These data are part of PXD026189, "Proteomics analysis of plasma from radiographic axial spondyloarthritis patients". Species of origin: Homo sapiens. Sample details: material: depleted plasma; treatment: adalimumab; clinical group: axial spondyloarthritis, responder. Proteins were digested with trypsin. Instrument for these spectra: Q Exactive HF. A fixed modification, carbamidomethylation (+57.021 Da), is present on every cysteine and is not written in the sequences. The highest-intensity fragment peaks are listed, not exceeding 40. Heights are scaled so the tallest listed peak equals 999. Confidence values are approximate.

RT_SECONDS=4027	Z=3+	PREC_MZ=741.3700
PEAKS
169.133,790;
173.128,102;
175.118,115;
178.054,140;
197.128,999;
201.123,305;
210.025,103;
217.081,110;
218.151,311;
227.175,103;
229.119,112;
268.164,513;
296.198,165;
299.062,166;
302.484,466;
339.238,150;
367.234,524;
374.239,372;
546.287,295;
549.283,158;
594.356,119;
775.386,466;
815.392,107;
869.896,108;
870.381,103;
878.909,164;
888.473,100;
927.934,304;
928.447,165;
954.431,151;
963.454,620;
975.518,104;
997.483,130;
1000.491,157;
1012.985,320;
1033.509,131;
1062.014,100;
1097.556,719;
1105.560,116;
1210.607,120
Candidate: VPVAVQGEDTVQSLTQGDGVAK with an aluminium ion in place of three protons (+23.958 Da); the site is not settled, probability 0.90
Protein: Complement C3 (C3, P01024)
Residues: 387-408
Annotated peaks: 169.133 is a2, 197.128 is b2, 201.123 is y2-NH3, 217.081 is internal DT, 218.151 is y2, 268.164 is internal PVA, 296.198 is b3, 339.238 is a4, 367.234 is b4, 374.239 is y4, 546.287 is y6, 594.356 is b6, 775.386 is y8, 869.896 is y17-H2O++, 870.381 is y17-NH3++, 878.909 is y17++, 888.473 is y9, 928.447 is y18++, 975.518 is y10, 1062.014 is y21++